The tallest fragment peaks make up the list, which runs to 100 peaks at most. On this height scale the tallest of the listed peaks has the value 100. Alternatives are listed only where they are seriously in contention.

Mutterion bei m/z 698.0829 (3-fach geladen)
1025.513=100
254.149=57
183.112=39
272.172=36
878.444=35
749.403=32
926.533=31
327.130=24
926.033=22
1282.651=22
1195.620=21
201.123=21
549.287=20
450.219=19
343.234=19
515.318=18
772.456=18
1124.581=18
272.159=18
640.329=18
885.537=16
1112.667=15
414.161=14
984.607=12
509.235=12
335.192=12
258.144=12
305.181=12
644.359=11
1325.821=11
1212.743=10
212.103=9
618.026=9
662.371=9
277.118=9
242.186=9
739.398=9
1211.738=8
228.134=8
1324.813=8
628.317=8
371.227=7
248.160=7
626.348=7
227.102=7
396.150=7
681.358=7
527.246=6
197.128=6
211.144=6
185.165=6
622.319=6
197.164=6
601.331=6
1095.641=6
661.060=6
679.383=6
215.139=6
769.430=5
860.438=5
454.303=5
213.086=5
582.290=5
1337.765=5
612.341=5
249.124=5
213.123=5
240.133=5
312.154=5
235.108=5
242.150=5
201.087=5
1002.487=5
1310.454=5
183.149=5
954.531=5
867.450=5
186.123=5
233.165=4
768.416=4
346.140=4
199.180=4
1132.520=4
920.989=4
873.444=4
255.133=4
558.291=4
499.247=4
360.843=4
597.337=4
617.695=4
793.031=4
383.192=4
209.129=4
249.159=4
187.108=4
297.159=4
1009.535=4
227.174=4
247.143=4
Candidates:
* LKPNDSILVQVIKEPIGTK, probability 99%
Chemical formula: C95H166N24O28
Monoisotopic mass: 2091.2303 Da
Share of listed intensity explained: 23%
Backbone bonds with an ion: 11 of 18
Protein's organism: Chlorobaculum tepidum
Observed mass: 2091.227 Da
Annotated peaks:
* 926.53 = y17^2 13C
* 926.03 = y17^2
* 201.12 = y4-17^2
* 515.32 = y5
* 772.46 = y7
* 885.54 = y8
* 1112.67 = y10
* 984.61 = y9
* 305.18 = y3
* 644.36 = y6
* 1325.82 = y12 13C
* 1212.74 = y11 13C
* 242.19 = b2
* 1211.74 = y11
* 1324.81 = y12
* 248.16 = y2
* 626.35 = y6-18
* 1095.64 = y10-17
* 768.42 = b7
* 249.16 = y5-18^2

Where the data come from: organism=Chlorobaculum tepidum TLS. The sample: material: whole cell lysate; time: 20 hours post incubation. The protein sample was treated with trypsin for digestion. Which fragmentation method? HCD.